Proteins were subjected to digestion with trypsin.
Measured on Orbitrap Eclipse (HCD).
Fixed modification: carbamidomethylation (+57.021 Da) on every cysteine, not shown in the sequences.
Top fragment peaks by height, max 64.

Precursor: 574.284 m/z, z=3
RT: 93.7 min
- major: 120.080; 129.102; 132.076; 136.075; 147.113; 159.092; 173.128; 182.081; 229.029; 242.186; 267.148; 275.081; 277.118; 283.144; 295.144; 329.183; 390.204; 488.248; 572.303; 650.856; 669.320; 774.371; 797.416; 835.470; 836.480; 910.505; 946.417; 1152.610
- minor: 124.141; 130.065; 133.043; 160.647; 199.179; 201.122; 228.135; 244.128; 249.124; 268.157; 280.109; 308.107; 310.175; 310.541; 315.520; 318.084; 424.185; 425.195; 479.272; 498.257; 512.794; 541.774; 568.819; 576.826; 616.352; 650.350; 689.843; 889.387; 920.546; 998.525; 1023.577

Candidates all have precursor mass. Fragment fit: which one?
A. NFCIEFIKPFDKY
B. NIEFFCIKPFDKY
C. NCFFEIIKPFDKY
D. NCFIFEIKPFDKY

Select C (NCFFEIIKPFDKY). Ion matches (b and y): 7 for A, 7 for B, 11 for C and 8 for D.

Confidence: 0.99
Fragment matches:
Imm-F: 120.080
Imm-C(cam): 133.043
Imm-Y: 136.075
y1: 182.081
b2: 275.081
y2: 310.175
y6-H2O++: 390.204
int FFE: 424.185
y3: 425.195
int KPFD: 488.248
y9++: 576.826
y10++: 650.350
y10++ isotope: 650.856
y5: 669.320
y6: 797.416
y7: 910.505
y8: 1023.577
y9: 1152.610